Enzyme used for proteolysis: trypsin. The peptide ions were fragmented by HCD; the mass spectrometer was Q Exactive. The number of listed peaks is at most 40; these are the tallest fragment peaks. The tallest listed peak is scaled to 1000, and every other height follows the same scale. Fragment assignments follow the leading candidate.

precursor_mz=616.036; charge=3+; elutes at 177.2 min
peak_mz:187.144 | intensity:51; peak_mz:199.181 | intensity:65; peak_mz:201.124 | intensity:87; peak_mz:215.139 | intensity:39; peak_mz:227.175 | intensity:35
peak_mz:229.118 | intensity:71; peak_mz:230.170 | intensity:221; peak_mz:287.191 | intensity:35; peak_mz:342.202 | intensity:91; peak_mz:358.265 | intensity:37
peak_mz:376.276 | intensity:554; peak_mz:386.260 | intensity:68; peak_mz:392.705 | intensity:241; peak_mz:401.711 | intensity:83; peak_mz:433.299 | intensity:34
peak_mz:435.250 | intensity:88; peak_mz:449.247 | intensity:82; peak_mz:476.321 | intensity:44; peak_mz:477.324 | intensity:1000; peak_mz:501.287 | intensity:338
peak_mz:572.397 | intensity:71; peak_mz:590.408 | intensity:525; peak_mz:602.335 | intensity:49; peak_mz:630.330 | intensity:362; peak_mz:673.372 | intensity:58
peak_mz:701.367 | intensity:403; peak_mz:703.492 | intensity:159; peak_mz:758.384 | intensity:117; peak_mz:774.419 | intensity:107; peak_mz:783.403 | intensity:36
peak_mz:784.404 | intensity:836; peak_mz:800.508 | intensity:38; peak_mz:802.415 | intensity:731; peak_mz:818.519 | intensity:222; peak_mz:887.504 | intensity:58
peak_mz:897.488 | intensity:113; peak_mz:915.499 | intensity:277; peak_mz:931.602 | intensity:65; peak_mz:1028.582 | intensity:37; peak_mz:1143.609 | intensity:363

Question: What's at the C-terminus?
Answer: K, lysine.

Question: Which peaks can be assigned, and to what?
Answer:
m/z 376.276: y1
m/z 477.324: y2
m/z 590.408: y3
m/z 703.492: y4
m/z 818.519: y5
m/z 931.602: y6
m/z 287.191: b1
m/z 386.260: b2
m/z 501.287: b3
m/z 630.330: b4
m/z 701.367: b5
m/z 802.415: b6
m/z 915.499: b7
m/z 1028.582: b8
m/z 1143.609: b9
m/z 572.397: y3-H2O
m/z 800.508: y5-H2O
m/z 784.404: b6-H2O
m/z 897.488: b7-H2O
m/z 358.265: a2
m/z 602.335: a4
m/z 673.372: a5
m/z 774.419: a6
m/z 887.504: a7
m/z 187.144: int(TI-CO)
m/z 199.181: int(II-CO)
m/z 201.124: int(ID-CO)
m/z 215.139: int(TI)
m/z 227.175: int(II)
m/z 229.118: int(ID)
m/z 342.202: int(IID)
m/z 230.170: whole tag

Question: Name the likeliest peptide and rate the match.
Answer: [+229.1629]-GVDEATIIDILTK[+229.1629] - 0.99

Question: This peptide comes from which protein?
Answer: Annexin A1 (ANXA1, P04083), residues 59 to 71.